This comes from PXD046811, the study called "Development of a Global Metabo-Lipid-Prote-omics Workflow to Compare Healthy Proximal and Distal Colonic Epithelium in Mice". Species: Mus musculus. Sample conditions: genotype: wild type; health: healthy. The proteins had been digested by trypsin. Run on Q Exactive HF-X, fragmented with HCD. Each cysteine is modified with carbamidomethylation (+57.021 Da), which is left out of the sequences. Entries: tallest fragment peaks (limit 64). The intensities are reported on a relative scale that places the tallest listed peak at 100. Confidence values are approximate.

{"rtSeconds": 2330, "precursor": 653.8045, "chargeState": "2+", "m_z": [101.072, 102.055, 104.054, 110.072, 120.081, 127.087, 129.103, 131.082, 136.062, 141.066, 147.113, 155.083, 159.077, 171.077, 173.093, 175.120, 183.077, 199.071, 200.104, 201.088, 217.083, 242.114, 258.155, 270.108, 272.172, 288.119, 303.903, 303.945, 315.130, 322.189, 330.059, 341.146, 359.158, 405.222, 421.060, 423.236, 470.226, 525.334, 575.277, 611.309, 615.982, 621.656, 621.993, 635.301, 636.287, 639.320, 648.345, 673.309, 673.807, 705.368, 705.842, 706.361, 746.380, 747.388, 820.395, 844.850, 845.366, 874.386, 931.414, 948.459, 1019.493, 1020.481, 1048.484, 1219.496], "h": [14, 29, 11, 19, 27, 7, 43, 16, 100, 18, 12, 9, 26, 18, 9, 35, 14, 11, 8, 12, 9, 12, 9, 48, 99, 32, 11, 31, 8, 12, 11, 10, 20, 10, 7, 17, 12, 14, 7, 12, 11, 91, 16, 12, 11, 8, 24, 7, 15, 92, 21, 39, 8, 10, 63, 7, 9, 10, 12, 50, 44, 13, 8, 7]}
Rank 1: ASEAQDGPQTFR
How sure: confident, 99%
Lower-ranked matches: none
Modifications: none
Formula: C54H83N17O21
Monoisotopic mass: 1305.5949 Da
Precursor error: -0.4 ppm
Intensity explained: 43%
Order not shown by the fragments: A1-S2, P8-Q9
Peaks accounted for: y6 at 705.37; y7 at 820.40; y8 at 948.46; b3-H2O at 270.11; y9 at 1019.49; y1 at 175.12; b3 at 288.12; imm. E at 102.06; imm. F at 120.08; b2 at 159.08; y5 at 648.35; b4 at 359.16; b2-H2O at 141.07; y3 at 423.24; a2 at 131.08; imm. Q at 101.07; y2 at 322.19; y8-NH3 at 931.41; b4-H2O at 341.15; y3-H2O at 405.22; int. AQD at 315.13